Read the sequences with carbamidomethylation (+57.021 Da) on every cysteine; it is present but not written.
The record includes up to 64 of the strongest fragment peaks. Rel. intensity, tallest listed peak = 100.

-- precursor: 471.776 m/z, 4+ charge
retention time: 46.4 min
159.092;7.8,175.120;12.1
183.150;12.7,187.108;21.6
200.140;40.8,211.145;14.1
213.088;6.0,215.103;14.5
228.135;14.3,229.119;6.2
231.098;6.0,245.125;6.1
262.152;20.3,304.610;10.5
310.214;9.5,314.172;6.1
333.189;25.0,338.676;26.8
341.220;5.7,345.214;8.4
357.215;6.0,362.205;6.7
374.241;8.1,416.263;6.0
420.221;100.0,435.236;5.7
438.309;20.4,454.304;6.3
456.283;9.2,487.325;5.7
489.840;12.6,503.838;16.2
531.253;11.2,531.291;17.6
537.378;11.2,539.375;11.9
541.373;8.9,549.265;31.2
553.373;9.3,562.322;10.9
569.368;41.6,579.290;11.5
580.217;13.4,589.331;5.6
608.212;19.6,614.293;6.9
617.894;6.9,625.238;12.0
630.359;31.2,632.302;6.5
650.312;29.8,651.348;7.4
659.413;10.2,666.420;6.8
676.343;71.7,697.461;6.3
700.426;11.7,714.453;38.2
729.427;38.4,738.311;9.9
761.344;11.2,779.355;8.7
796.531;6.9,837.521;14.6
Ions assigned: y4 = 420.22, b5 = 569.37, y5 = 549.27, y6 = 650.31, y3 = 333.19, int VIKP = 438.31, y2 = 262.15, b9++ = 503.84, b2-NH3 = 211.15, y1 = 175.12, y5-H2O = 531.25, y7-H2O = 761.34, b12-H2O++ = 659.41, int PLV = 310.21, b10++ = 553.37, b4 = 456.28, a5 = 541.37, y7 = 779.36, b11++ = 617.89, y6-H2O = 632.30, b8++ = 454.30, b6 = 697.46, y2-NH3 = 245.13, b3 = 357.22
What it could be:
  KVEVIKPLVVETESASR [99%]
Formula: C83H146N22O27; Monoisotopic mass: 1883.0728 Da; Matched intensity: 42%; Bond coverage: 13 of 16; Order not shown by the fragments: K1-E3, P7-L8
Probable co-eluting peptide: DVVVDIQR (2+, m/z 472.27): b2 = 215.10, b3 = 314.17, y3 = 416.26, y4 = 531.29, y5 = 630.36, y6 = 729.43

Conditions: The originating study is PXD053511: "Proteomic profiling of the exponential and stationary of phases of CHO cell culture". The analysed material came from Cricetulus griseus. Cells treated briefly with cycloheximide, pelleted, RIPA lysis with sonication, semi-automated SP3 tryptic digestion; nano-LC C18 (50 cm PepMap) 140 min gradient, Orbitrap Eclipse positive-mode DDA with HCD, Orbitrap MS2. Experimental condition: strain: CHO-K1GS (non-antibody producing); material: cell pellet; medium: CD FortiCHO with 4 mM L-glutamine; treatment: cycloheximide before harvest; dose: 100 µg/ml for 5 min; time: 96 h (exponential phase). Digestion: trypsin. The instrument in this experiment was Orbitrap Eclipse; ions were fragmented by HCD.